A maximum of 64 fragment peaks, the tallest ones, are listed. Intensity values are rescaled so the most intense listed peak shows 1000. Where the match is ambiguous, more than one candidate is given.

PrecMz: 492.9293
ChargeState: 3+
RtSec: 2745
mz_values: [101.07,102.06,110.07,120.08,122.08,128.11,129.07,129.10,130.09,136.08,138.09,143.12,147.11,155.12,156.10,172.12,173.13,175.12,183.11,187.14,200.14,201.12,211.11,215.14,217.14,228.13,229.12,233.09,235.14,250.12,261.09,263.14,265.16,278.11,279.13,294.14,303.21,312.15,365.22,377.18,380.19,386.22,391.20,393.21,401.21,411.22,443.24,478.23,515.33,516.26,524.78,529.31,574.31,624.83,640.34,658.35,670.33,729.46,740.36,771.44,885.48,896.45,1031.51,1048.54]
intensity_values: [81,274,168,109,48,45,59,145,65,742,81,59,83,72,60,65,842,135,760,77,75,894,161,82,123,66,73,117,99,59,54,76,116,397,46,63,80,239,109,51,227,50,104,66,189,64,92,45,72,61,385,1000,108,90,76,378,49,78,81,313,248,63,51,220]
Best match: EVTVYNLEPERK
How sure: 0.99
Other candidates: none
Modifications: none
Calculated mass: 1475.7620 Da
Mass error: +2.7 ppm
Bond coverage: 9 of 11
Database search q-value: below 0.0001
Organism: Homo sapiens
Assigned peaks:
529.31	y(4)
201.12	a(2)
136.08	imm(Y)
278.11	internal-YN
524.78	y(8)++
658.35	y(5)
771.44	y(6)
102.06	a(1)
885.48	y(7)
312.15	b(3)-H2O
1048.54	y(8)
211.11	b(2)-H2O
129.10	y(1)-H2O
265.16	y(4)++
574.31	y(9)++
391.20	internal-YNL
235.14	internal-VY-CO
443.24	y(7)++
624.83	y(10)++
147.11	y(1)
303.21	y(2)
263.14	internal-VY
640.34	y(5)-H2O
200.14	internal-NL-CO
229.12	b(2)
228.13	internal-NL
130.09	y(1)-NH3
411.22	b(4)-H2O
516.26	y(8)-NH3++
250.12	internal-YN-CO
377.18	internal-VYN
1031.51	y(8)-NH3
386.22	y(6)++
478.23	internal-TVYN

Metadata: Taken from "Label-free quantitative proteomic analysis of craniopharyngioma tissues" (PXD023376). Biological source: Homo sapiens. Conditions of this sample: material: tumor tissue; clinical group: papillary craniopharyngioma. Peptides were generated by digestion with trypsin. Instrument: Q Exactive Plus, HCD.